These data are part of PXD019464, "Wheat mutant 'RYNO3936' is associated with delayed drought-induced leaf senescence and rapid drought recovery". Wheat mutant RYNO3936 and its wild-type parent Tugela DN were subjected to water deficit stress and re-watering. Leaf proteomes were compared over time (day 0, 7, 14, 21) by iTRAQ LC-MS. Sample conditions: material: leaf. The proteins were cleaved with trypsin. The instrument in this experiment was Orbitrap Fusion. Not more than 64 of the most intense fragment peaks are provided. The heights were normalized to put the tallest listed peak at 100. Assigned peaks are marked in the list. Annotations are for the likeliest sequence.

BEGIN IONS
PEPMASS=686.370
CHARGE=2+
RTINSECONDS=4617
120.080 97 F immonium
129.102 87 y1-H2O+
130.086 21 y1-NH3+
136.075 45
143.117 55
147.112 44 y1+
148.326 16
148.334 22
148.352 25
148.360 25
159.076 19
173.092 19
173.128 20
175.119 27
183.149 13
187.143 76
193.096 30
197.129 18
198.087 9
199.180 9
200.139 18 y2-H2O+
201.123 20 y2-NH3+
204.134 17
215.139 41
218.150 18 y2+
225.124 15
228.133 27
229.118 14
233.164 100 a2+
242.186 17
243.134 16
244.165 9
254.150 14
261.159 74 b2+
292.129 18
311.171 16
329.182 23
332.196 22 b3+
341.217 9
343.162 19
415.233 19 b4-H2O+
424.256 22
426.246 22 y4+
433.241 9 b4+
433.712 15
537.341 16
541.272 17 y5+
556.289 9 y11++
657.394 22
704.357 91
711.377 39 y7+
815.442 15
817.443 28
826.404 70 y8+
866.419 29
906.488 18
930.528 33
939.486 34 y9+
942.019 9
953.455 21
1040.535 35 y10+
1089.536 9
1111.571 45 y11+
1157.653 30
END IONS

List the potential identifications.
LFATLDGLDHAAK
Certainty: very strong, 99%
Runners-up: -

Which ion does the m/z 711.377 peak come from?
m/z 711.377 represents y7+, namely the last 7 residues (GLDHAAK), charge 1+.